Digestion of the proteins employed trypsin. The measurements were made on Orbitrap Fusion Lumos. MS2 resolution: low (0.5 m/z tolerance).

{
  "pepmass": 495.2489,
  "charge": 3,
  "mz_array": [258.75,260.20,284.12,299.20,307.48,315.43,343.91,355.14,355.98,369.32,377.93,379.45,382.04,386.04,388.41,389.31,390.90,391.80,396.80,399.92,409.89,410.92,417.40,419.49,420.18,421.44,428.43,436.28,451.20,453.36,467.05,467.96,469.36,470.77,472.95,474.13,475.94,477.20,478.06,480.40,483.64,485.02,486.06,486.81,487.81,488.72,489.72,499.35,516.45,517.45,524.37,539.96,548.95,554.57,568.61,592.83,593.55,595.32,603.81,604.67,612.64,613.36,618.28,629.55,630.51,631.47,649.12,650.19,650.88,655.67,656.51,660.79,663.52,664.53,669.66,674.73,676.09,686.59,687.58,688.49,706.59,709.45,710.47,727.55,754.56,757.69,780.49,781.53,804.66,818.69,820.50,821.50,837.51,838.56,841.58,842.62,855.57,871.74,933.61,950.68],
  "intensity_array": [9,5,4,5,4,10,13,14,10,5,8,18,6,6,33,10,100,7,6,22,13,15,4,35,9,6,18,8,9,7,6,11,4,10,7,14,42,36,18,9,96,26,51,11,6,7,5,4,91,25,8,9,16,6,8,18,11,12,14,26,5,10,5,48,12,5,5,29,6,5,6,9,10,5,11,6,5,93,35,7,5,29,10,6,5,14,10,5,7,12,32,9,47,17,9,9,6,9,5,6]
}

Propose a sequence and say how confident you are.
EM[Oxidation]GHAANAGLQGALK 99%

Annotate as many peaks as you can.
390.90 is b8-H2O++, 686.59 is y7, 516.45 is y5, 629.55 is y6, 475.94 is b10-H2O++, 687.58 is y7 isotope, 419.49 is b9-H2O++, 388.41 is y4, 485.02 is b10++, 604.67 is y13++, 517.45 is y5 isotope, 399.92 is b8++, 379.45 is y8++, 428.43 is b9++, 548.95 is b11++, 757.69 is y8, 343.91 is y7++, 630.51 is y6 isotope, 595.32 is b6-H2O, 315.43 is y6++, 389.31 is y4 isotope, 613.36 is b6, 871.74 is y9, 436.28 is y9++, 855.57 is b9, 727.55 is b7

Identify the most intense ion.
The signal at m/z 390.90 is annotated b8-H2O++: the first 8 residues (EMGHAANA), charge 2+ after loss of water.

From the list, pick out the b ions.
b6, b7, b8, b9, b10 and b11.